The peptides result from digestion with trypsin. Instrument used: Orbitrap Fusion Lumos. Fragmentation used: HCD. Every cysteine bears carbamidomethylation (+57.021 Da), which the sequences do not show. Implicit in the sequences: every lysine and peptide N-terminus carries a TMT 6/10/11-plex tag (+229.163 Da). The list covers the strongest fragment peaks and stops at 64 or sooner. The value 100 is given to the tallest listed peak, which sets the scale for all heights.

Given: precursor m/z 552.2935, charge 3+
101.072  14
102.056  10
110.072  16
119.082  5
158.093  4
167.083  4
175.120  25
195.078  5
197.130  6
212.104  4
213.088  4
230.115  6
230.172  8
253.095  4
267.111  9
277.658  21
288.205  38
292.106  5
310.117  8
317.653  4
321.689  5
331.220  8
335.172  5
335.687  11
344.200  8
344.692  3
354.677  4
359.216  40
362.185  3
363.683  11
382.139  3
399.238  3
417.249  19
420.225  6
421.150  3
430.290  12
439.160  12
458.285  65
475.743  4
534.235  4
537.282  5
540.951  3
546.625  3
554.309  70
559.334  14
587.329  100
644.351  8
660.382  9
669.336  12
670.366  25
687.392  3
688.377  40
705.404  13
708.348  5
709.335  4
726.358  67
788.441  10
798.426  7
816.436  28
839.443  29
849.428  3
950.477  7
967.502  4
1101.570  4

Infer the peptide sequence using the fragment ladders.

Precursor: m/z 552.2935; charge: 3+; neutral mass: 1653.859 Da.

y series, C-terminal residue first, counted from water plus a proton (19.018):
y1 175.120: +156.102 = R
y2 288.205: +113.085 = L/I
y3 417.249: +129.044 = E
y4 554.309: +137.060 = H
y5 669.336: +115.027 = D
y6 726.358: +57.022 = G
y7 839.443: +113.085 = L/I
y8 967.502: +128.059 = Q
Step from the final y ion to the whole peptide (MH+): 687.36 = a gap of unknown composition

In the b series, reading runs from the N-terminus and begins at a proton (1.007):
b1 359.216: +358.209 = E with the terminal +229.16
b2 458.285: +99.069 = V
b3 587.329: +129.044 = E
b4 688.377: +101.048 = T
b5 816.436: +128.059 = Q
b 1101.570: +285.134 = possibly E + R, or V + W (order not shown)

The peptide that matches is EVETQLGDHELR, with a calculated mass of 1653.853 Da. The ladders do not distinguish L from I.

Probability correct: 99%
Fragment annotation:
| m/z | ion |
|---|---|
| 101.072 | imm Q |
| 102.056 | imm E |
| 110.072 | imm H |
| 158.093 | y1-NH3 |
| 175.120 | y1 |
| 212.104 | internal TQ-H2O |
| 230.115 | internal TQ |
| 230.172 | intact tag |
| 253.095 | internal DH |
| 267.111 | internal HE |
| 277.658 | y4++ |
| 288.205 | y2 |
| 310.117 | internal GDH |
| 331.220 | a1 |
| 335.172 | y5++ |
| 354.677 | y6-H2O++ |
| 359.216 | b1 |
| 363.683 | y6++ |
| 382.139 | internal DHE |
| 399.238 | y3-H2O |
| 417.249 | y3 |
| 420.225 | y7++ |
| 430.290 | a2 |
| 439.160 | internal GDHE |
| 458.285 | b2 |
| 475.743 | y8-NH3++ |
| 537.282 | y4-NH3 |
| 546.625 | p-NH3+++ |
| 554.309 | y4 |
| 559.334 | a3 |
| 587.329 | b3 |
| 660.382 | a4 |
| 669.336 | y5 |
| 670.366 | b4-H2O |
| 688.377 | b4 |
| 708.348 | y6-H2O |
| 709.335 | y6-NH3 |
| 726.358 | y6 |
| 788.441 | a5 |
| 798.426 | b5-H2O |
| 816.436 | b5 |
| 839.443 | y7 |
| 950.477 | y8-NH3 |
| 967.502 | y8 |
| 1101.570 | b8 |